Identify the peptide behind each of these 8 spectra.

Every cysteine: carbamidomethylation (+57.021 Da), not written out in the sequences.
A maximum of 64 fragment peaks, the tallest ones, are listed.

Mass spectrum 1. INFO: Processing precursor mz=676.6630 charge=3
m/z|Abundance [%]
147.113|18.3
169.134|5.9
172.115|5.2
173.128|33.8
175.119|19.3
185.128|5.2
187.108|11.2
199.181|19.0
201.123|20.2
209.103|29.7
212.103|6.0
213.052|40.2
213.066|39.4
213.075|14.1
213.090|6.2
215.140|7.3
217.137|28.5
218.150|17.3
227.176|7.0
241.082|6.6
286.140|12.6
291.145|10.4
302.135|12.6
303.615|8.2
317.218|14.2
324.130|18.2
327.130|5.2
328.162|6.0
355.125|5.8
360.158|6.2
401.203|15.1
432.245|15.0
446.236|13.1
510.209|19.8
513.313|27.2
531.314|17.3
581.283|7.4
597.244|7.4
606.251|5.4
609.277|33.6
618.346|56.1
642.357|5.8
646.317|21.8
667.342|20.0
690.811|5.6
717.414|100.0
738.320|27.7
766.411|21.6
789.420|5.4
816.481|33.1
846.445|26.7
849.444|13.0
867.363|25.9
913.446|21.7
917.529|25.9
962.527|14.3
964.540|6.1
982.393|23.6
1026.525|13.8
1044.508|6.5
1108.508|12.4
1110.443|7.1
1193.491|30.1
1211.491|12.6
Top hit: AHDWVEEDQTVVSVDVAK as its M+1 isotope
Estimated confidence: 0.90
PTMs: none
Organism: Homo sapiens
What each peak is: 147.11 -> y1, 187.11 -> int. VS, 201.12 -> y2-NH3, 209.10 -> b2, 218.15 -> y2, 286.14 -> int. DVA, 302.14 -> int. SVD, 317.22 -> y3, 324.13 -> b3, 401.20 -> int. VSVD, 432.25 -> y4, 510.21 -> b4, 531.31 -> y5, 581.28 -> a5, 597.24 -> b10-H2O(2+), 606.25 -> b10(2+), 609.28 -> b5, 618.35 -> y6, 717.41 -> y7, 738.32 -> b6, 816.48 -> y8, 867.36 -> b7, 917.53 -> y9, 982.39 -> b8, 1110.44 -> b9, 1193.49 -> b10-H2O, 1211.49 -> b10

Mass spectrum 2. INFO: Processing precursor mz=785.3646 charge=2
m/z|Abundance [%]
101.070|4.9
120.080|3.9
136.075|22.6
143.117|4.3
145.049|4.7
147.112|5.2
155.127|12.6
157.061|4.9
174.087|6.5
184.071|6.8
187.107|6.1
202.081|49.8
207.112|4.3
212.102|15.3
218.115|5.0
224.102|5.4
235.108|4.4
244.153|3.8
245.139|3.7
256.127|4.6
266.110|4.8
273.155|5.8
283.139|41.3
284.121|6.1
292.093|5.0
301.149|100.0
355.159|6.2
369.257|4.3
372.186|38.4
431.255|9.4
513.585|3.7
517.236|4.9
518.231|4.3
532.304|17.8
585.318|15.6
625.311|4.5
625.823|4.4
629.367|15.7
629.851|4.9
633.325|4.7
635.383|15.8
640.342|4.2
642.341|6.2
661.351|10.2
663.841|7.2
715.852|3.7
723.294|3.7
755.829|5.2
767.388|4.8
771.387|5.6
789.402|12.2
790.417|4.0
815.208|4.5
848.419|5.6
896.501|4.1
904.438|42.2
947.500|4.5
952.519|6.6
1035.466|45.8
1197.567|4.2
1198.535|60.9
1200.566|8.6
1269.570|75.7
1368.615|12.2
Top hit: NSVAYMDQQ[Deamidated]TGNLK
Estimated confidence: 0.90
Could also be: NSVAYMDQ[Deamidated]QTGNLK (confidence 0.10)
PTMs: deamidation on Q9
Precursor error: +0.4 ppm
Organism: Homo sapiens
What each peak is, taking the likeliest candidate: 101.07 -> imm. Q, 136.08 -> imm. Y, 147.11 -> y1, 174.09 -> a2, 184.07 -> b2-H2O, 187.11 -> int. SV, 202.08 -> b2, 207.11 -> int. AY-CO, 235.11 -> int. AY, 273.16 -> a3, 283.14 -> b3-H2O, 284.12 -> b3-NH3, 301.15 -> b3, 355.16 -> b4-NH3, 372.19 -> b4, 431.26 -> y4, 517.24 -> b5-H2O, 518.23 -> b5-NH3, 532.30 -> y5, 661.35 -> y6, 771.39 -> y7-H2O, 789.40 -> y7, 904.44 -> y8, 1035.47 -> y9, 1198.54 -> y10, 1269.57 -> y11

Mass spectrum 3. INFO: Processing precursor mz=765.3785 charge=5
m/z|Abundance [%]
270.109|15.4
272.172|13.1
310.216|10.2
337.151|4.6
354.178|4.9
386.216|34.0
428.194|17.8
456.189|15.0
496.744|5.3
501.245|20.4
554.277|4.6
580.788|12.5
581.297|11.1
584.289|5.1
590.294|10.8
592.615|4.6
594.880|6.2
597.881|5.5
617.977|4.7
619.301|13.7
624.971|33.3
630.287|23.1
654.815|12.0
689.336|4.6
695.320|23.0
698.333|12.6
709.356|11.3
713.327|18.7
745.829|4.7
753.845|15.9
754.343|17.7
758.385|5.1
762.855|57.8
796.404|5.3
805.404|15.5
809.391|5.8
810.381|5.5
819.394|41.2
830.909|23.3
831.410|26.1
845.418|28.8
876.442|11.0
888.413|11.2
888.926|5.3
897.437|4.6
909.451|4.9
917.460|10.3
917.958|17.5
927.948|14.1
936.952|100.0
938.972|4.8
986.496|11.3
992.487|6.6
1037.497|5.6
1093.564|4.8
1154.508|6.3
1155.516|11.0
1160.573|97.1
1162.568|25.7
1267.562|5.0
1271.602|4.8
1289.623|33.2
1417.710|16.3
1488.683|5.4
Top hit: NQKPKPENQDESELLTVPDGWKEPAFSKEDNPR
Estimated confidence: 0.99
PTMs: none
Precursor error: +1.7 ppm
Organism: Homo sapiens
What each peak is: 270.11 -> int. PDG, 272.17 -> y2, 354.18 -> b3-NH3, 386.22 -> y3, 456.19 -> int. PDGW, 496.74 -> y8(2+), 501.25 -> y4, 554.28 -> y14(3+), 580.79 -> y10(2+), 581.30 -> b10-H2O(2+), 584.29 -> b15(3+), 590.29 -> b10(2+), 592.62 -> y15(3+), 617.98 -> b16(3+), 624.97 -> y16(3+), 630.29 -> y5, 654.82 -> b11(2+), 689.34 -> b12-H2O(2+), 698.33 -> b12(2+), 709.36 -> y12(2+), 713.33 -> int. PDGWKE, 753.85 -> b13-H2O(2+), 754.34 -> b13-NH3(2+), 758.39 -> y6, 762.86 -> b13(2+), 810.38 -> b14-H2O(2+), 819.39 -> b14(2+), 830.91 -> y14(2+), 831.41 -> y14(2+) iso1, 845.42 -> y7, 888.41 -> y15(2+), 917.46 -> b16-H2O(2+), 917.96 -> b16-NH3(2+), 927.95 -> y16-H2O(2+), 936.95 -> y16(2+), 986.50 -> y17(2+), 992.49 -> y8, 1093.56 -> y19(2+), 1160.57 -> y10, 1162.57 -> b10-NH3, 1271.60 -> y11-H2O, 1289.62 -> y11, 1417.71 -> y12

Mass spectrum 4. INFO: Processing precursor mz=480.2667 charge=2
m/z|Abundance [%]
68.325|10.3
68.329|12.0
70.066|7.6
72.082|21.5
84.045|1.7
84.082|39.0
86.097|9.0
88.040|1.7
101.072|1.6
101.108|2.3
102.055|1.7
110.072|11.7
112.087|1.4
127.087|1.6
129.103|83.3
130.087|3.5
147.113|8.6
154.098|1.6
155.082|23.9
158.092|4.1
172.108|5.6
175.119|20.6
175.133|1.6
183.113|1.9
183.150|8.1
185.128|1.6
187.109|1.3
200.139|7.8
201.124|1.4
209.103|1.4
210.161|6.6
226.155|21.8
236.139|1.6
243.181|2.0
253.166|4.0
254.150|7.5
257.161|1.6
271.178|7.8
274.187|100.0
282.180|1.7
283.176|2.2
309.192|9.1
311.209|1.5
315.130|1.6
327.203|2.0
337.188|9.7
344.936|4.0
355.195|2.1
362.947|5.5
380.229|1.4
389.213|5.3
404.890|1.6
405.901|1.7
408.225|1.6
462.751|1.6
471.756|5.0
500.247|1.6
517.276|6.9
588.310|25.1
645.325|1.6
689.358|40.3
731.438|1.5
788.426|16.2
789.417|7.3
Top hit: [Carbamyl]-KVTAQDVR
Estimated confidence: 0.99
PTMs: carbamylation on the N-terminus
Precursor error: -0.8 ppm
Organism: Homo sapiens
What each peak is: 72.08 -> imm. V, 84.05 -> imm. Q-NH3, 84.08 -> imm. K-NH3, 88.04 -> imm. D, 101.07 -> imm. Q, 101.11 -> imm. K, 112.09 -> imm. R-NH3, 158.09 -> y1-NH3, 172.11 -> b1, 175.12 -> y1, 183.11 -> int. VT-H2O, 201.12 -> int. VT, 243.18 -> a2, 253.17 -> b2-H2O, 254.15 -> b2-NH3, 257.16 -> y2-NH3, 271.18 -> b2, 274.19 -> y2, 315.13 -> int. AQD, 355.20 -> b3-NH3, 389.21 -> y3, 471.76 -> precursor-NH3(2+), 500.25 -> y4-NH3, 517.28 -> y4, 588.31 -> y5, 689.36 -> y6, 788.43 -> y7

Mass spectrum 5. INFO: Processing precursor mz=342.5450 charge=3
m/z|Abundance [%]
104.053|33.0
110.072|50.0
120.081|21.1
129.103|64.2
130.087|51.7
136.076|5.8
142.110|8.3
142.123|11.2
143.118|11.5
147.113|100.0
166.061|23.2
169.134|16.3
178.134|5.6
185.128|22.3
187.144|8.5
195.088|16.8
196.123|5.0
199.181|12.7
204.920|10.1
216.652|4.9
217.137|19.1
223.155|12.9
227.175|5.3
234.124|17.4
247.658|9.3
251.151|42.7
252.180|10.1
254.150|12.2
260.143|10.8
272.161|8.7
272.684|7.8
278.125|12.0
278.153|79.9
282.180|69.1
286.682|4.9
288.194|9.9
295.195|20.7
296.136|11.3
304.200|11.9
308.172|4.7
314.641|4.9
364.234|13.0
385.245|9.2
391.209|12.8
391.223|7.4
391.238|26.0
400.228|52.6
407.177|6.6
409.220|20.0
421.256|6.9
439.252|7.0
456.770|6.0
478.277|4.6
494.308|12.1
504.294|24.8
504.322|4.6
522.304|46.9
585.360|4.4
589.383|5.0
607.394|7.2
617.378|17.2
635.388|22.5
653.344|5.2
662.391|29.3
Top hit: LLHGTLIMK
Estimated confidence: 0.99
PTMs: none
Precursor error: +2.8 ppm
Organism: Homo sapiens
What each peak is: 104.05 -> imm. M, 110.07 -> imm. H, 129.10 -> y1-H2O, 130.09 -> y1-NH3, 147.11 -> y1, 195.09 -> int. HG, 196.12 -> y3(2+), 199.18 -> a2, 223.16 -> int. LH-CO, 227.18 -> b2, 251.15 -> int. LH, 254.15 -> int. GTL-H2O, 260.14 -> y2-H2O, 272.16 -> int. GTL, 278.13 -> int. HGT-H2O, 278.15 -> y2, 296.14 -> int. HGT, 308.17 -> int. LHG, 364.23 -> b3, 385.25 -> int. GTLI, 391.22 -> y7-H2O(2+), 391.24 -> y3, 400.23 -> y7(2+), 409.22 -> int. LHGT, 421.26 -> b4, 456.77 -> y8(2+), 494.31 -> a5, 504.29 -> b5-H2O, 504.32 -> y4, 522.30 -> b5, 607.39 -> a6, 617.38 -> b6-H2O, 635.39 -> b6, 662.39 -> y6

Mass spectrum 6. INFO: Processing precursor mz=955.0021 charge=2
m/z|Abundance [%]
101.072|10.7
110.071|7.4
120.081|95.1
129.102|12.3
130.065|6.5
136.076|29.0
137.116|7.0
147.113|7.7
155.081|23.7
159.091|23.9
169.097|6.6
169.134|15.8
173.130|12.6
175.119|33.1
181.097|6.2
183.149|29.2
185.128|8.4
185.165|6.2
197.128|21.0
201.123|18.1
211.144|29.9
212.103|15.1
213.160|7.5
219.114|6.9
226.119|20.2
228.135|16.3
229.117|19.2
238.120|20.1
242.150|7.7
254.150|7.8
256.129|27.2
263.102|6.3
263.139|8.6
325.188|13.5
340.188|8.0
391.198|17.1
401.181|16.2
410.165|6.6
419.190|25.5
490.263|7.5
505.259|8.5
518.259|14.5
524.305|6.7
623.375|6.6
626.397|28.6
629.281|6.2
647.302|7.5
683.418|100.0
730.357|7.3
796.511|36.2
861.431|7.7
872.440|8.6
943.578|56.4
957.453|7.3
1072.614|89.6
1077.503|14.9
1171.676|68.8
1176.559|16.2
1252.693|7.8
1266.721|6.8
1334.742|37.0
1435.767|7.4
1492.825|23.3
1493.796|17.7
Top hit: GDFPGTYVEFLGPVALAR
Estimated confidence: 0.99
PTMs: none
Precursor error: +6.0 ppm
Organism: Homo sapiens
What each peak is: 120.08 -> imm. F, 136.08 -> imm. Y, 155.08 -> int. PG, 169.13 -> int. PV-CO, 175.12 -> y1, 185.13 -> int. AL, 197.13 -> int. PV, 201.12 -> int. VE-CO, 229.12 -> int. VE, 238.12 -> int. PGT-H2O, 254.15 -> int. GPV, 256.13 -> int. PGT, 263.10 -> int. DF, 263.14 -> int. YV, 325.19 -> int. GPVA, 419.19 -> int. PGTY, 518.26 -> int. PGTYV, 626.40 -> y6, 647.30 -> int. PGTYVE, 683.42 -> y7, 796.51 -> y8, 943.58 -> y9, 1072.61 -> y10, 1171.68 -> y11, 1334.74 -> y12, 1435.77 -> y13, 1492.83 -> y14

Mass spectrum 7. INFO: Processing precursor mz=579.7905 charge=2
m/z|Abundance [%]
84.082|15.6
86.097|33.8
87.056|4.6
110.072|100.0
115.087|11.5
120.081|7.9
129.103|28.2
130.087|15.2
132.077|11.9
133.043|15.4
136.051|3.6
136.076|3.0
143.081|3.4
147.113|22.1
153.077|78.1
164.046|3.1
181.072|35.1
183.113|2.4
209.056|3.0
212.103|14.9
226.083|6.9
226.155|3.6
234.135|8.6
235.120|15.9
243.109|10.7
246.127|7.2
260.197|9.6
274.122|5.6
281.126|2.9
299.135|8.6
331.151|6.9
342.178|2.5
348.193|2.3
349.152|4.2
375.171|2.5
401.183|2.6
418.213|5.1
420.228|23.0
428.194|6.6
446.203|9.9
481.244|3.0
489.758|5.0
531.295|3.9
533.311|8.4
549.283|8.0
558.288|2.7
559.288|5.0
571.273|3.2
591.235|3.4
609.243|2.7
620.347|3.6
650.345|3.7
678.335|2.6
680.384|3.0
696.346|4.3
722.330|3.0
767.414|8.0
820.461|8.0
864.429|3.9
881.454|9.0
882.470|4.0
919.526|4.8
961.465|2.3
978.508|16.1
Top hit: [Carbamyl]-HPNSFICLK
Estimated confidence: 0.99
PTMs: carbamylation on the N-terminus
Precursor error: +1.1 ppm
Organism: Homo sapiens
What each peak is: 84.08 -> imm. K-NH3, 86.10 -> imm. L/I, 87.06 -> imm. N, 110.07 -> imm. H, 120.08 -> imm. F, 129.10 -> y1-H2O, 130.09 -> y1-NH3, 133.04 -> imm. C(cam), 147.11 -> y1, 153.08 -> a1, 181.07 -> b1, 212.10 -> int. PN, 246.13 -> int. IC-CO, 260.20 -> y2, 274.12 -> int. IC, 281.13 -> int. PNS-H2O, 299.14 -> int. PNS, 348.19 -> int. SFI, 349.15 -> int. NSF, 420.23 -> y3, 446.20 -> int. PNSF, 481.24 -> y8-NH3(2+), 489.76 -> y8(2+), 533.31 -> y4, 559.29 -> int. PNSFI, 571.27 -> precursor-NH3(2+), 609.24 -> b5-NH3, 680.38 -> y5, 722.33 -> b6-NH3, 767.41 -> y6, 864.43 -> y7-NH3, 881.45 -> y7, 978.51 -> y8

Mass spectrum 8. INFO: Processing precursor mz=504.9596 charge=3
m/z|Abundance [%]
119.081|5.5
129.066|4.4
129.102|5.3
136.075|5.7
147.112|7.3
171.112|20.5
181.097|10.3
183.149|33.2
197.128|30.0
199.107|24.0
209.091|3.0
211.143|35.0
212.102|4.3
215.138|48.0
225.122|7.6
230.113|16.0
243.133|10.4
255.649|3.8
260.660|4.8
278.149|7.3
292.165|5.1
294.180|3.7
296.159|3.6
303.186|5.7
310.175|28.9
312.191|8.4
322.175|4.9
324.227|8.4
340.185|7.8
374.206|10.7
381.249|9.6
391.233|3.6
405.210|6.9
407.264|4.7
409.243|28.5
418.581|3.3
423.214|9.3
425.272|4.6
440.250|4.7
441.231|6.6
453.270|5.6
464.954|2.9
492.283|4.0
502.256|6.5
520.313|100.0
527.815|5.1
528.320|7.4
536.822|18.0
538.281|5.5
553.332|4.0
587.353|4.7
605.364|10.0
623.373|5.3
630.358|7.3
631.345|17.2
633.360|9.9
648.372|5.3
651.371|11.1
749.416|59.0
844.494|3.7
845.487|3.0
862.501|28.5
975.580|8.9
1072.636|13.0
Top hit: ELPTPLITQPLYK
Estimated confidence: 0.99
PTMs: none
Precursor error: -2.0 ppm
Organism: Homo sapiens
What each peak is: 129.10 -> y1-H2O, 136.08 -> imm. Y, 147.11 -> y1, 171.11 -> int. PT-CO, 181.10 -> int. PT-H2O, 183.15 -> int. LP-CO, 199.11 -> int. PT, 211.14 -> int. LP, 212.10 -> int. TQ-H2O, 215.14 -> a2, 225.12 -> b2-H2O, 230.11 -> int. TQ, 243.13 -> b2, 260.66 -> y4(2+), 278.15 -> int. PTP-H2O, 292.17 -> y2-H2O, 296.16 -> int. PTP, 310.18 -> y2, 312.19 -> a3, 322.18 -> b3-H2O, 324.23 -> int. PLI, 340.19 -> b3, 374.21 -> int. PLY, 409.24 -> int. LPTP, 425.27 -> int. TPLI, 440.25 -> int. ITQP, 441.23 -> b4, 520.31 -> y4, 527.82 -> y9-H2O(2+), 536.82 -> y9(2+), 538.28 -> b5, 553.33 -> int. PLITQ, 587.35 -> y10(2+), 623.37 -> a6, 631.35 -> y5-NH3, 633.36 -> b6-H2O, 648.37 -> y5, 651.37 -> b6, 749.42 -> y6, 844.49 -> y7-H2O, 862.50 -> y7, 975.58 -> y8, 1072.64 -> y9

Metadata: The sample was sourced from Homo sapiens. Proteins were digested with trypsin. Fragmentation mode: HCD.